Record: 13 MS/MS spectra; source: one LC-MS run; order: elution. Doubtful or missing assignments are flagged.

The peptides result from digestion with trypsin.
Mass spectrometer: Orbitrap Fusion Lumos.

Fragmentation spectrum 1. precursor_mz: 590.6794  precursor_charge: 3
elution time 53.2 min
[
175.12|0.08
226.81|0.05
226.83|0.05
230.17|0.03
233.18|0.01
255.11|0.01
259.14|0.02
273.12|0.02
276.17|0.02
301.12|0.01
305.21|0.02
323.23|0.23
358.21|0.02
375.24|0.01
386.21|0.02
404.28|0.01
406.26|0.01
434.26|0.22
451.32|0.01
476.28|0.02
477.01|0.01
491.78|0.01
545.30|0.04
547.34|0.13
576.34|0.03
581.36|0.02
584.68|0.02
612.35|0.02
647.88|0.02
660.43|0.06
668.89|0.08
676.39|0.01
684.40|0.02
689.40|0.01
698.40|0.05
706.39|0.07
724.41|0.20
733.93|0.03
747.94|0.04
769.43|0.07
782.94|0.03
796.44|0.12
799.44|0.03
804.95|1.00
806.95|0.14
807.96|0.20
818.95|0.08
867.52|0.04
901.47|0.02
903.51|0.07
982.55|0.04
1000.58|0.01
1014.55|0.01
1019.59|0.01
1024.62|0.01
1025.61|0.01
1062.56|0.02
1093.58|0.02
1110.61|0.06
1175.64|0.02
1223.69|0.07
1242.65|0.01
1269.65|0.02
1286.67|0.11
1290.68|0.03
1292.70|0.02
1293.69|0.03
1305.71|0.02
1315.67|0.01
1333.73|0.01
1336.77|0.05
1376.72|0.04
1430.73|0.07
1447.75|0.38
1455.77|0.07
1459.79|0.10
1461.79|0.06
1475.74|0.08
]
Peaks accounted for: 175.12 -> y1; 406.26 -> a1; 434.26 -> b1; 491.78 -> y5++; 547.34 -> b2; 584.68 -> p-H2O+++; 612.35 -> y7++; 660.43 -> b3; 668.89 -> y8++; 867.52 -> y4; 903.51 -> b5; 982.55 -> y5; 1014.55 -> b6-H2O; 1093.58 -> y6-NH3; 1110.61 -> y6; 1223.69 -> y7; 1336.77 -> y8
What it could be:
  (tmtpro)-Q(deam)LLQDEMK(tmtpro)R (confidence 80%)
  something unlisted (confidence 20%)

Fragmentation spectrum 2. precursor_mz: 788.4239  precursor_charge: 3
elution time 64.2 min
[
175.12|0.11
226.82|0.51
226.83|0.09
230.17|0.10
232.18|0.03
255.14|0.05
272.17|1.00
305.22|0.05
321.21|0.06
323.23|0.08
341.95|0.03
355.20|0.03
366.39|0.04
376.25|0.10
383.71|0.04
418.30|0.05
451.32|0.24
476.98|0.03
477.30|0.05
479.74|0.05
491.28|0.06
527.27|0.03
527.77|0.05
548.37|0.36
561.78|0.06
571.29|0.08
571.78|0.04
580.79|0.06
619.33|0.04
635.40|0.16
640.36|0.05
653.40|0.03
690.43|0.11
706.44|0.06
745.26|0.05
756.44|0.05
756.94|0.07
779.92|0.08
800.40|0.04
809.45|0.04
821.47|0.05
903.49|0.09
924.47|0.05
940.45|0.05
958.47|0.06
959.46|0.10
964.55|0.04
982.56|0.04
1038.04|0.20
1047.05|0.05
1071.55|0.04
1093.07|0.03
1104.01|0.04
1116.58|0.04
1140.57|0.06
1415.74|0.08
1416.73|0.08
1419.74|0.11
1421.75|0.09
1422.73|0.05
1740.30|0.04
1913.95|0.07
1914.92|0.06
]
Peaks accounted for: 305.22 -> whole tag; 376.25 -> b1; 451.32 -> y1; 477.30 -> b2; 548.37 -> y2; 635.40 -> y3; 640.36 -> b3; 706.44 -> y4; 800.40 -> b4; 821.47 -> y5; 940.45 -> b6-H2O; 958.47 -> b6; 959.46 -> b6 13C; 1071.55 -> b7; 1140.57 -> b8-H2O
What it could be:
  (tmtpro)-ATYC(cam)GTLSLQAADASPK(tmtpro) selected as M+1 (confidence 99%)

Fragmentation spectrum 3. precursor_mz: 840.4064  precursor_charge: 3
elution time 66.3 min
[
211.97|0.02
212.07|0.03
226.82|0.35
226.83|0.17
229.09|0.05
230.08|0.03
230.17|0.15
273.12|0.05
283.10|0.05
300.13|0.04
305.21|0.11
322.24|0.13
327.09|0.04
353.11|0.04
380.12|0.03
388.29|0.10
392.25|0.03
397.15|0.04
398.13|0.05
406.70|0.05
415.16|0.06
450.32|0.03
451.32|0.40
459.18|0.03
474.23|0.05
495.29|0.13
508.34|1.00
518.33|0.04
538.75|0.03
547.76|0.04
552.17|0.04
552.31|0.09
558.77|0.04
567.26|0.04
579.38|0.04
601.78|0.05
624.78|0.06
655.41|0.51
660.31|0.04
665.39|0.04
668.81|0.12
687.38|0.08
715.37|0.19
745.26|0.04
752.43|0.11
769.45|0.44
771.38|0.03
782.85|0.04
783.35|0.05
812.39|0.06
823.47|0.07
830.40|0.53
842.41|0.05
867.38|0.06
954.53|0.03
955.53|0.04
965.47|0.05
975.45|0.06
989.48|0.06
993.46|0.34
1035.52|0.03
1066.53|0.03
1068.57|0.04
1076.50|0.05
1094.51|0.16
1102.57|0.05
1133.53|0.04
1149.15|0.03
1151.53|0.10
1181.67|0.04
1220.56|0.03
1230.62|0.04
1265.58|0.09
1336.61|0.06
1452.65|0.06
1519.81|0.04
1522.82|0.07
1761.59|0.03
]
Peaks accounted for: 229.09 -> internal NN; 230.08 -> internal DN; 273.12 -> internal TGN; 300.13 -> internal NNA; 305.21 -> whole tag; 415.16 -> internal NADN; 451.32 -> y1; 495.29 -> b1; 508.34 -> y2; 552.31 -> b2; 655.41 -> y3; 687.38 -> a3; 715.37 -> b3; 752.43 -> y4-NH3; 769.45 -> y4; 812.39 -> b4-H2O; 823.47 -> y5-NH3; 830.40 -> b4; 954.53 -> y6; 965.47 -> a5; 975.45 -> b5-H2O; 993.46 -> b5; 1068.57 -> y7; 1076.50 -> b6-H2O; 1094.51 -> b6; 1133.53 -> b7-H2O; 1151.53 -> b7; 1265.58 -> b8; 1336.61 -> b9
What it could be:
  (tmtpro)-W(kyn)GYDYTGNADNNANFGK(tmtpro) (confidence 90%)

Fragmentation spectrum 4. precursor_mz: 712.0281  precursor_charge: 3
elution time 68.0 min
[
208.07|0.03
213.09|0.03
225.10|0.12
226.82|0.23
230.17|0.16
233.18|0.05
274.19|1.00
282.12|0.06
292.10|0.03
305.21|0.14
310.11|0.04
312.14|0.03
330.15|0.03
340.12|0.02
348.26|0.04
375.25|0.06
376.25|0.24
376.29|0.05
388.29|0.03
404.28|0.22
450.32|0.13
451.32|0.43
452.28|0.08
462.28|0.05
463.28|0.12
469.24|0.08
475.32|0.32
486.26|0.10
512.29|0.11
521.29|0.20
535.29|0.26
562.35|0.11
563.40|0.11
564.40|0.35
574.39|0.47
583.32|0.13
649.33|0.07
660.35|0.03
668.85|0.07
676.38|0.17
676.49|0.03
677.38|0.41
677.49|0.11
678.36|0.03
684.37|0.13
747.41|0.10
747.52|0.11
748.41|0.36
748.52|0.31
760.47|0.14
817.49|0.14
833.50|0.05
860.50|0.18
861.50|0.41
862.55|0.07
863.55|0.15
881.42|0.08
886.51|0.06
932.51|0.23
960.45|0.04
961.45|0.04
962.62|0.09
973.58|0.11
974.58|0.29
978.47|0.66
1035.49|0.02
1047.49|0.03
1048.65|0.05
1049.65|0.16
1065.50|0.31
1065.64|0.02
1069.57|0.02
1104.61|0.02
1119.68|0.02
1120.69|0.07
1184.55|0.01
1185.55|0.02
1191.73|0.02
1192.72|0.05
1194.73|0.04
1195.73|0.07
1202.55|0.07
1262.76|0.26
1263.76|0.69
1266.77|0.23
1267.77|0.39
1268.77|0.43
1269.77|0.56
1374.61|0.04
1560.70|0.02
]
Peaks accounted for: 274.19 -> y2; 305.21 -> whole tag; 310.11 -> internal GN(deam)H; 312.14 -> internal PTM-H2O; 330.15 -> internal PTM; 340.12 -> internal N(deam)HS; 376.29 -> a1; 404.28 -> b1; 469.24 -> y4-NH3; 475.32 -> b2; 486.26 -> y4; 535.29 -> b7++; 574.39 -> b3; 649.33 -> y5; 668.85 -> b10-H2O++; 760.47 -> b4; 817.49 -> b5; 881.42 -> y7; 932.51 -> b6; 960.45 -> y8-H2O; 961.45 -> y8-NH3; 978.47 -> y8; 1047.49 -> y9-H2O; 1065.50 -> y9; 1069.57 -> b7; 1184.55 -> y10-H2O; 1185.55 -> y10-H2O 13C; 1202.55 -> y10; 1374.61 -> y12; 1560.70 -> y13
What it could be:
  (tmtpro)-VAVWGN(deam)HSPTMYPDVR (confidence 99%)

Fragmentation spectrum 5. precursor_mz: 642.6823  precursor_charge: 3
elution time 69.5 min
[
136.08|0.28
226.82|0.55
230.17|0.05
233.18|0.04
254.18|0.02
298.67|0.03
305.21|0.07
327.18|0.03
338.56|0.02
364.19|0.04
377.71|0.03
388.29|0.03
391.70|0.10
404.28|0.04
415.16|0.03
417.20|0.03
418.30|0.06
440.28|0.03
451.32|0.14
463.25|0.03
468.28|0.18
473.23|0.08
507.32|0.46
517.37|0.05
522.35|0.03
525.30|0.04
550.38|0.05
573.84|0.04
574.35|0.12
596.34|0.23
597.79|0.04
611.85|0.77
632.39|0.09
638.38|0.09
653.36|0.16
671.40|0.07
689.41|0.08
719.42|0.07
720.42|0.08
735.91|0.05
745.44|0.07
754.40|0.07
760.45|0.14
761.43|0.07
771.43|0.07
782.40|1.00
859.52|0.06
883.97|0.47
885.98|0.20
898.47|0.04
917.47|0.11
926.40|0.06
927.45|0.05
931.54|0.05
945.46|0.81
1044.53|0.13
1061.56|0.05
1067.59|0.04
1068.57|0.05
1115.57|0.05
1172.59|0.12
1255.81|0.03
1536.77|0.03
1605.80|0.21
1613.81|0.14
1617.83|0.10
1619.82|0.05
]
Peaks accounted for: 136.08 -> immonium Y; 305.21 -> whole tag; 525.30 -> b2; 596.34 -> b3; 653.36 -> b4; 754.40 -> b5
What it could be:
  (tmtpro)-GYAGTLASGRVEVGQ(deam)R (confidence 35%)
  something unlisted (confidence 65%)

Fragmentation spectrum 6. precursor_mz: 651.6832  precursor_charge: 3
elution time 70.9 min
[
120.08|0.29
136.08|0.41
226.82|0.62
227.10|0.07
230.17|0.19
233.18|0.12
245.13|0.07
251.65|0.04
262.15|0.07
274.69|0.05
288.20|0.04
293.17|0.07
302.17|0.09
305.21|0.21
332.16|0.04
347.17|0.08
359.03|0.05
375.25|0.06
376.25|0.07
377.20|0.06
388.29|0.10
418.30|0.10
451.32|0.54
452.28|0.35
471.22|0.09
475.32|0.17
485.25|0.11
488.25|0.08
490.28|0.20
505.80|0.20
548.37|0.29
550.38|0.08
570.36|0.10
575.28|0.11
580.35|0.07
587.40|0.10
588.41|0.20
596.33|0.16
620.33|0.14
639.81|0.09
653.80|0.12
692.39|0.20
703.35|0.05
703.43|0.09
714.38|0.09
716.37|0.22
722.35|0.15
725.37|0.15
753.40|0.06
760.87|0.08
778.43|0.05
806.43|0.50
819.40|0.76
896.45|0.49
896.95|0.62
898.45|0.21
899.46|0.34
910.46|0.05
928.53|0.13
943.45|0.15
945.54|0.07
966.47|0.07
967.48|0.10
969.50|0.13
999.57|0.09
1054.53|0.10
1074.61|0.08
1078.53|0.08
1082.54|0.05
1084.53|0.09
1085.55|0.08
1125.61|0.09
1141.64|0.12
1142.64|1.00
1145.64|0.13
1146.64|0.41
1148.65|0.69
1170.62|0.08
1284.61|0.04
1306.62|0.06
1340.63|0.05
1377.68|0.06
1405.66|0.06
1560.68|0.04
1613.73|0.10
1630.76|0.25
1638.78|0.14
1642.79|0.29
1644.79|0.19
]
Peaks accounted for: -
What it could be: unidentified

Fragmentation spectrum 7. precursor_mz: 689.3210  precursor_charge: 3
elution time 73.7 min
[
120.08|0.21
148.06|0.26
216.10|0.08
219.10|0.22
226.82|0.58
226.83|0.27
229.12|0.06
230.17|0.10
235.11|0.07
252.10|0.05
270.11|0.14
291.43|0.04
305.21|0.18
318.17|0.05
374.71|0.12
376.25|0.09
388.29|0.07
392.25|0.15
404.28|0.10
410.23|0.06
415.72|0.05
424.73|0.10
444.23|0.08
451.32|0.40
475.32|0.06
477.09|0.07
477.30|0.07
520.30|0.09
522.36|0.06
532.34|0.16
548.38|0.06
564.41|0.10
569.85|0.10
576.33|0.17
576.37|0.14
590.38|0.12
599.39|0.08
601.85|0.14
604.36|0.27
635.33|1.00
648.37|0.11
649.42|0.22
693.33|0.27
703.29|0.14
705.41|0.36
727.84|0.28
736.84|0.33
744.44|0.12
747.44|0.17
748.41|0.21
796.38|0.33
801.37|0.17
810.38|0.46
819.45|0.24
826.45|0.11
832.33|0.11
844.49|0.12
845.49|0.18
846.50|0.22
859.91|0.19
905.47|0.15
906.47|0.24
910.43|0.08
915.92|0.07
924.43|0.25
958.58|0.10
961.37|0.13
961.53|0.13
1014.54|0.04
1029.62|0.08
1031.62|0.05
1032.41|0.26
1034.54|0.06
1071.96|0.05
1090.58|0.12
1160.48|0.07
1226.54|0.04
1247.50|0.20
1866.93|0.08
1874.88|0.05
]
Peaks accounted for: 120.08 -> immonium F; 148.06 -> y1; 219.10 -> y2; 305.21 -> whole tag; 392.25 -> b1; 520.30 -> b2; 635.33 -> b3; 748.41 -> b4; 819.45 -> b5; 832.33 -> y7; 961.37 -> y8; 1032.41 -> y9; 1034.54 -> b7; 1160.48 -> y10; 1247.50 -> y11
What it could be:
  (tmtpro)-SQDLASQAEESFVEAE, carrying a sodium ion in place of a proton (+21.982 Da) at an undetermined site (confidence 90%)

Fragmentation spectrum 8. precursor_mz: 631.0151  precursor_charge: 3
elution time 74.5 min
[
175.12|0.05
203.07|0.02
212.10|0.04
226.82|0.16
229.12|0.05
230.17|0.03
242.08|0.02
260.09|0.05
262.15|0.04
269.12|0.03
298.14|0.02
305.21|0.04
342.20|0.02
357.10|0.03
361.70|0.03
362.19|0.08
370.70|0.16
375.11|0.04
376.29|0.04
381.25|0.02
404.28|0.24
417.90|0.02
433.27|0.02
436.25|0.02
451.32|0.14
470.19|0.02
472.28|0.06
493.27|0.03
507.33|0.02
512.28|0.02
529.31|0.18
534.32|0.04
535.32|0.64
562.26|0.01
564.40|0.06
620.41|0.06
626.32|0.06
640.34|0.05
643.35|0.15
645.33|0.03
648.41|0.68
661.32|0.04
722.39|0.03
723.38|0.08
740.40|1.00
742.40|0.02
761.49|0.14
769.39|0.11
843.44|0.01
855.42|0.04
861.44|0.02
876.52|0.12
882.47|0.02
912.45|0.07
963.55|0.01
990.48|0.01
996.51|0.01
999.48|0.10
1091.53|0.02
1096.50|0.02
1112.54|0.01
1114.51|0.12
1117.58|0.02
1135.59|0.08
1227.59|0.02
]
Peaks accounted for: 305.21 -> whole tag; 381.25 -> y4-H2O++; 436.25 -> b1; 451.32 -> y1; 493.27 -> b2; 564.40 -> y2; 640.34 -> b3; 761.49 -> y4-H2O; 769.39 -> b4; 876.52 -> y5-H2O; 882.47 -> b5; 996.51 -> b6
What it could be:
  (tmtpro)-MGFEINDTNLK(tmtpro) selected as M+1 (confidence 90%)

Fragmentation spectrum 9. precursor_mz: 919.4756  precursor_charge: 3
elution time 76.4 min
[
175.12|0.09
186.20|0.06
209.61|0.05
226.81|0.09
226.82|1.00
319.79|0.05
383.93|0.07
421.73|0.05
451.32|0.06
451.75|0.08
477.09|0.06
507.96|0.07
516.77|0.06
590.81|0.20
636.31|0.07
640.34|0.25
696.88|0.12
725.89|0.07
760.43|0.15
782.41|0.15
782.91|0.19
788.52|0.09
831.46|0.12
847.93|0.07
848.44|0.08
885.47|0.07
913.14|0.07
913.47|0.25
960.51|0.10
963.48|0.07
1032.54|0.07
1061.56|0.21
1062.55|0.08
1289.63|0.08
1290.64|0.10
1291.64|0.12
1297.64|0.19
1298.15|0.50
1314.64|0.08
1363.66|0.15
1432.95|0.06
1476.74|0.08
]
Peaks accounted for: 175.12 -> y1; 451.75 -> b6++; 516.77 -> b7-NH3++; 590.81 -> b8++; 640.34 -> b9++; 696.88 -> b10++; 760.43 -> y7; 782.41 -> b12++; 782.91 -> b12++ 13C; 831.46 -> y8; 847.93 -> b13++; 885.47 -> b6-NH3; 913.14 -> p-H2O+++; 913.47 -> p-NH3+++; 960.51 -> y9; 1032.54 -> b7-NH3; 1061.56 -> y10; 1363.66 -> y13; 1476.74 -> y14
What it could be:
  (tmtpro)-SGARPEFMVIGNMTEAQATTLAR selected as M+1 (confidence 99%)

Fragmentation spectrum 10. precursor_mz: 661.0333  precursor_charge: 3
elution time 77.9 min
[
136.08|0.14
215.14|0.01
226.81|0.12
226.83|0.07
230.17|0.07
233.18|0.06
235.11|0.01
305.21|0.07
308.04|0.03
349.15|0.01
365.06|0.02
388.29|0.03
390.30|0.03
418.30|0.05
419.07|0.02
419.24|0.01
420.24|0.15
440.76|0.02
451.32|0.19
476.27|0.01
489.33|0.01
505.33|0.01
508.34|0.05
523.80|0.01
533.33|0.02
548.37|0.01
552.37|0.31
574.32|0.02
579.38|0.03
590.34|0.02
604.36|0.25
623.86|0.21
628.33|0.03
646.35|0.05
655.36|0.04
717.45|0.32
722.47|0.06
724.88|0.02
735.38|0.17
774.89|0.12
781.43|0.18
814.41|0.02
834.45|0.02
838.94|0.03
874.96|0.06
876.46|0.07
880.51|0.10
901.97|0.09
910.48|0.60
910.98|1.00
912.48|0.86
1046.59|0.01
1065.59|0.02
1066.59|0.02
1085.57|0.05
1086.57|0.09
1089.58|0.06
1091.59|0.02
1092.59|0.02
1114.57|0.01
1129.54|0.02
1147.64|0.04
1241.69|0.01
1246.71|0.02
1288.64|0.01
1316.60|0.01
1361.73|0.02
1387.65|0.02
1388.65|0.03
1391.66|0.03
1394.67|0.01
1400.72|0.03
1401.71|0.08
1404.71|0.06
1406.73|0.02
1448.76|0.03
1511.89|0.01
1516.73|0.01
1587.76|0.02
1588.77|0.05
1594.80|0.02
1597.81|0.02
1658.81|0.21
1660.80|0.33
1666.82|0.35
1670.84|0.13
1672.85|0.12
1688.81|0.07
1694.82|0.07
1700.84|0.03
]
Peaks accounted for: -
What it could be: unidentified

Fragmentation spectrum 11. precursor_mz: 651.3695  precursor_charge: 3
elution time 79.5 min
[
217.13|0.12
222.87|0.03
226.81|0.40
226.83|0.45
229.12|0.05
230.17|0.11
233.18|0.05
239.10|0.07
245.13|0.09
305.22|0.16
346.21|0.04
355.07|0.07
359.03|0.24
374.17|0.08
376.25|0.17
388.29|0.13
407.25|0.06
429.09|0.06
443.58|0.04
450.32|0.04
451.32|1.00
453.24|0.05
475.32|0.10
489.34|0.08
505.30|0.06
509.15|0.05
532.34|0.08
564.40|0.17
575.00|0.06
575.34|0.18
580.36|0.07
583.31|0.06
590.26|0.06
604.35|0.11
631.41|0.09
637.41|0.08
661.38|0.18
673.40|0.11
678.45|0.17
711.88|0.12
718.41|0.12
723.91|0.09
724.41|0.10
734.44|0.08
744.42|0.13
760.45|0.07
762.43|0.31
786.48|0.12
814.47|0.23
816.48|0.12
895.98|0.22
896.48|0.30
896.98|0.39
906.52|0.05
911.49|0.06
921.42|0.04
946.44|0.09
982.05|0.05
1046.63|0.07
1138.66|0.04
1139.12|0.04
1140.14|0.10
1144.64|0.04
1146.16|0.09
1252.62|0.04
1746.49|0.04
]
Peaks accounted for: 305.22 -> whole tag; 376.25 -> b1; 453.24 -> b5++; 505.30 -> b2; 583.31 -> b7++; 673.40 -> y6; 711.88 -> b10++; 723.91 -> y12++; 724.41 -> y12++ 13C; 786.48 -> y7; 1046.63 -> y9; 1144.64 -> y10-NH3
What it could be:
  (tmtpro)-AEERDFLLGSLQLR selected as M+1 (confidence 75%)
  something unlisted (confidence 25%)

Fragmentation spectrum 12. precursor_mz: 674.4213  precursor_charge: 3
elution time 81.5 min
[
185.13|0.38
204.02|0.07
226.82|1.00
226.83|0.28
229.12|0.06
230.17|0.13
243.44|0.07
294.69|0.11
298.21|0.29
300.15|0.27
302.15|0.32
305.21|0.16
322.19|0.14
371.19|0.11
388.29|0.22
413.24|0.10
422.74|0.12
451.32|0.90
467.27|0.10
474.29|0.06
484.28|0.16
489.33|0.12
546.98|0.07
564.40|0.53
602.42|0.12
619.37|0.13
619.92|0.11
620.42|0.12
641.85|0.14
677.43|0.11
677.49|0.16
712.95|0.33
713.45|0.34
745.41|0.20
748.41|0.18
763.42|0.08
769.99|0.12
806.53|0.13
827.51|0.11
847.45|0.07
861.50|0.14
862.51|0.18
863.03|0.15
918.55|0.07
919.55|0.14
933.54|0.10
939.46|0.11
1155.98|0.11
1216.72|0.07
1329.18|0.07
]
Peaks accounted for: 185.13 -> b2; 298.21 -> b3; 300.15 -> internal LAD; 305.21 -> whole tag; 371.19 -> internal ADIA; 413.24 -> internal LLAD; 451.32 -> y1; 484.28 -> b5; 564.40 -> y2; 619.37 -> internal ADK(tmtpro); 619.92 -> y5++; 620.42 -> y5++ 13C; 677.43 -> y6++; 677.49 -> y3; 712.95 -> y7++; 713.45 -> y7++ 13C; 748.41 -> internal ADK(tmtpro)E; 806.53 -> y4
What it could be:
  ALLADIADK(tmtpro)ELLK(tmtpro) (confidence 99%)

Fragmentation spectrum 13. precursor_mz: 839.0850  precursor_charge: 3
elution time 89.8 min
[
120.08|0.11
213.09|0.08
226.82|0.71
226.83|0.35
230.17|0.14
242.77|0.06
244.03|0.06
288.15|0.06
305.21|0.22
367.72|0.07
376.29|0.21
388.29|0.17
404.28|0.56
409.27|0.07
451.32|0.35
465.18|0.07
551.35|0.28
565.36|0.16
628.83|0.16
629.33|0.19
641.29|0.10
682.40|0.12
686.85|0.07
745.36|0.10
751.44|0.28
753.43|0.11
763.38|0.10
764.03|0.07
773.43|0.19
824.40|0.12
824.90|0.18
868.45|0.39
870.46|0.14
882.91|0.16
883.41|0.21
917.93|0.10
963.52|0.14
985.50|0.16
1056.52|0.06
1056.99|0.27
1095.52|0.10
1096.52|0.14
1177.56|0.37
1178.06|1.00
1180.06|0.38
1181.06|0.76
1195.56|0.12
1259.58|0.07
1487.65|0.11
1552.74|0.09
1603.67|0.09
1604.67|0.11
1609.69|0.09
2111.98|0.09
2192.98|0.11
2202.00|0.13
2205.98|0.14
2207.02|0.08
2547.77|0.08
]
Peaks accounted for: 120.08 -> immonium F; 305.21 -> whole tag; 367.72 -> y3-NH3++; 376.29 -> a1; 404.28 -> b1; 451.32 -> y1; 465.18 -> internal FMAD; 551.35 -> b2; 565.36 -> y2; 628.83 -> y8++; 629.33 -> y8++ 13C; 682.40 -> b3; 751.44 -> y3; 753.43 -> b4; 824.40 -> y11++; 824.90 -> y11++ 13C; 868.45 -> b5; 985.50 -> y5; 1056.52 -> y6; 1259.58 -> b8; 2111.98 -> y15
What it could be:
  (tmtpro)-VFMADFEDSLAPDWNK(tmtpro) and a sodium ion in place of a proton (+21.982 Da), position not fixed by the fragments (confidence 90%)